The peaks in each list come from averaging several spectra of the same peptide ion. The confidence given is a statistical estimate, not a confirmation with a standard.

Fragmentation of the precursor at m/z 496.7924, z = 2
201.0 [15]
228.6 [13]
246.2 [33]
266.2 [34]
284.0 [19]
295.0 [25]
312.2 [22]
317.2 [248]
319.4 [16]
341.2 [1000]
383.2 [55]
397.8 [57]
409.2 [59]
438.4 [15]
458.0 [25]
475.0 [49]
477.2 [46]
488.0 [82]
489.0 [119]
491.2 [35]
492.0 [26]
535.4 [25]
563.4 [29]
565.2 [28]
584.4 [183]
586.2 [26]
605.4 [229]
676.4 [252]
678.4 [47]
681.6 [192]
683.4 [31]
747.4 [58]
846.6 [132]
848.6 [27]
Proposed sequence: Q(pyro)SLPPGLAVK (confidence 0.99)
Mods: cyclisation to pyroglutamate on Q1
Molecular formula: C46H77N11O13
Order not fixed by the main ion series: Q1-S2, P5-G6
Explained peaks: 246.2 is y2, 295.0 is b3-NH3, 312.2 is b3, 317.2 is y3, 341.2 is y7²⁺, 397.8 is y8²⁺, 409.2 is b4, 488.0 is prec-H2O²⁺, 535.4 is a6, 563.4 is b6, 584.4 is y6, 676.4 is b7, 681.6 is y7, 747.4 is b8, 846.6 is b9

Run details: Organism: Danio rerio. Fragmentation used: CID. Low-resolution MS/MS; allow 0.5 m/z on fragment masses.